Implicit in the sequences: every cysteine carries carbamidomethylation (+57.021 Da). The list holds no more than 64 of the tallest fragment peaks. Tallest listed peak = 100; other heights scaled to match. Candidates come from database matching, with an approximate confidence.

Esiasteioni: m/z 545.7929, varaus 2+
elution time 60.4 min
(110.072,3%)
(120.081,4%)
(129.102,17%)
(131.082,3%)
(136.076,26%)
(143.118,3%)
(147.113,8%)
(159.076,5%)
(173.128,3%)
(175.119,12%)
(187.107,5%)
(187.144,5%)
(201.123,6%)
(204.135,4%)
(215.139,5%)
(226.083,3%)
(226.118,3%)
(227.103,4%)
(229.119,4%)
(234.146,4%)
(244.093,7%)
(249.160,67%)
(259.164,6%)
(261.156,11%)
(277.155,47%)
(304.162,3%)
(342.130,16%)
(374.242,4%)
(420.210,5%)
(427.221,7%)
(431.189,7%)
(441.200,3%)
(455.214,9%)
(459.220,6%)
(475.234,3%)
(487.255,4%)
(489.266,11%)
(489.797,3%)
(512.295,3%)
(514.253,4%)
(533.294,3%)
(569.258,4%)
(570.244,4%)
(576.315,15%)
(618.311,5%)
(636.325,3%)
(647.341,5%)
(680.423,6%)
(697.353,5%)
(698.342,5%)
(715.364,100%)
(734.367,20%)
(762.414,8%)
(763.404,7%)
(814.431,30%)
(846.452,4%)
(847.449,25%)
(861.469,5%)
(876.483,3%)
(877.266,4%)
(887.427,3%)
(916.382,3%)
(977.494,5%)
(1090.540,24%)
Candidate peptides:
* IYVPEN(deam)INK - very strong
Precursor error: +0.6 ppm
Share of listed intensity explained: 60%
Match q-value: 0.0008
Protein match: Uncharacterized protein (g.27358, A0A1B6GA85)
Explained peaks:
* 129.102 = y1-H2O
* 136.076 = imm Y
* 147.113 = y1
* 201.123 = int N(deam)I-CO
* 227.103 = int PE
* 229.119 = int N(deam)I
* 249.160 = a2
* 261.156 = y2
* 277.155 = b2
* 342.130 = int PEN(deam)
* 374.242 = y3
* 441.200 = int VPEN(deam)
* 455.214 = int PEN(deam)I
* 489.266 = y4
* 569.258 = int PEN(deam)IN
* 618.311 = y5
* 697.353 = y6-H2O
* 698.342 = y6-NH3
* 715.364 = y6
* 814.431 = y7
* 977.494 = y8

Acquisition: Spermatostyles microdissected from seminal vesicles, sperm removed, solubilised in Laemmli buffer, separated by SDS-PAGE into 4 slices, in-gel trypsin digestion; nanoLC C18 90 min gradient on Orbitrap Fusion Lumos, data-dependent top-20 CID MS/MS. The sample: organism: Lepyronia quadrangularis; material: spermatostyles (pooled from several males); extract: SDS-PAGE gel slice, in-gel tryptic digest; fraction: gel slice 2. The enzyme used for digestion was trypsin. Instrument for these spectra: Orbitrap Fusion Lumos.